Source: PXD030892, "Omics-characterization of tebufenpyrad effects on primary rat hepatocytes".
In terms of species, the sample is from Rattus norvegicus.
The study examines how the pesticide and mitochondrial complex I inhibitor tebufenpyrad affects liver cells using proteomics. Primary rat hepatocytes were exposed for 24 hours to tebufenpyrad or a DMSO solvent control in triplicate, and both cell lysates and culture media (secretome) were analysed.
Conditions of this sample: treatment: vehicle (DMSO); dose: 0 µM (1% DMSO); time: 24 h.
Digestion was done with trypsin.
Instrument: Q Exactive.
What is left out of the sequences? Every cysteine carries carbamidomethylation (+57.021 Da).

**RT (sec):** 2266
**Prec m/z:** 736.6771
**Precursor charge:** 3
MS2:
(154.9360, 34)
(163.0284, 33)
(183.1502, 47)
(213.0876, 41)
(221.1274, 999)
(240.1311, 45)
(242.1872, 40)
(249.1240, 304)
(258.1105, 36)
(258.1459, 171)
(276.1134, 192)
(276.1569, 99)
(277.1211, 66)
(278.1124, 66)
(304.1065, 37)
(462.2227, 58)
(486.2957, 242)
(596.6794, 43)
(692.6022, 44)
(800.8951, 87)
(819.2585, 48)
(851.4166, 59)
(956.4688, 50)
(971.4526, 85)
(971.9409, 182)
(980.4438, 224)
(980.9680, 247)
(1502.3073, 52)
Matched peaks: {"276.1569": "y(2) +EK", "486.2957": "y(4) +PI", "956.4688": "y(7) +YCF", "800.8951": "y(13)++", "851.4166": "y(14)++ +T", "980.4438": "y(16)++ +EE", "249.1240": "b(2) +TF", "258.1459": "y(2)-H2O", "971.4526": "y(16)-H2O++", "971.9409": "y(16)-NH3++", "221.1274": "a(2)", "277.1211": "internal-FE"}
Match: TFEETADKDSKYCFPIEK
Probability correct: 0.90
Modified residues: only the fixed ones | Calculated monoisotopic mass: 2207.0093 Da | Explained intensity: 71% | Bonds covered: 6 of 17 | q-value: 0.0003 | Species: Rattus norvegicus | Observed mass: 2207.009 Da | Order not fixed by the main ion series: T1-F2, A6-K11, Y12-F14, P15-I16, E17-K18